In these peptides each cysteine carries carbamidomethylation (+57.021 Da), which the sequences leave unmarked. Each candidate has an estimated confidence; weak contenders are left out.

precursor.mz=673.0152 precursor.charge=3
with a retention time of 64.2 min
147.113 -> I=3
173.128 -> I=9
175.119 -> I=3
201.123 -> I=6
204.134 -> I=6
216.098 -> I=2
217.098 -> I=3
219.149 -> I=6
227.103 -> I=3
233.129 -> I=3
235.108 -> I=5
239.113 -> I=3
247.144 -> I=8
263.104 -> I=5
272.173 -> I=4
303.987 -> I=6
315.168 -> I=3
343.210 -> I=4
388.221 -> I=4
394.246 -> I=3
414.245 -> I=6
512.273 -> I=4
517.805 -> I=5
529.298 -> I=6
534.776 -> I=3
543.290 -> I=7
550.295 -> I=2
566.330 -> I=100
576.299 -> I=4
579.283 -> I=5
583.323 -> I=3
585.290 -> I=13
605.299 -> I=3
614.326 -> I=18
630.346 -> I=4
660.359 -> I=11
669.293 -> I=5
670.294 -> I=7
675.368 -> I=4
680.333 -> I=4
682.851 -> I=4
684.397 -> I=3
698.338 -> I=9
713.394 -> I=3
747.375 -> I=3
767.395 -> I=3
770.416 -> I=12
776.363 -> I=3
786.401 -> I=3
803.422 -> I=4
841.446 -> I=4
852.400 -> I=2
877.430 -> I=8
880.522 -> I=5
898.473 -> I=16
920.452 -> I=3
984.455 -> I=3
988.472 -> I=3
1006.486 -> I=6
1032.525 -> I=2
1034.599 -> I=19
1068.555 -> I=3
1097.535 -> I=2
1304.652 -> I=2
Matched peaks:
y1	175.12
y2	272.17
y3	343.21
y4	414.25
y5	543.29
y6	614.33
y7	713.39
y8	770.42
y10	898.47
y13++	583.32
y15++	660.36
b2	227.10
b5	512.27
b7	698.34
b11	1006.49
b15	1304.65
b7-H2O	680.33
b11-H2O	988.47
Best hit: PETLAGEPGPGLGAGVAEAAPR, probability 99%
PTMs: none | Precursor error: -1.9 ppm | Share of listed intensity explained: 28%

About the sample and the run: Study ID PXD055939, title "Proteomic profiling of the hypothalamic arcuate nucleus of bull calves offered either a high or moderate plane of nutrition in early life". Sample: Bos taurus. The sample: material: hypothalamic arcuate nucleus. Digest: trypsin. Instrument used: Q Exactive HF. Fragmentation used: HCD.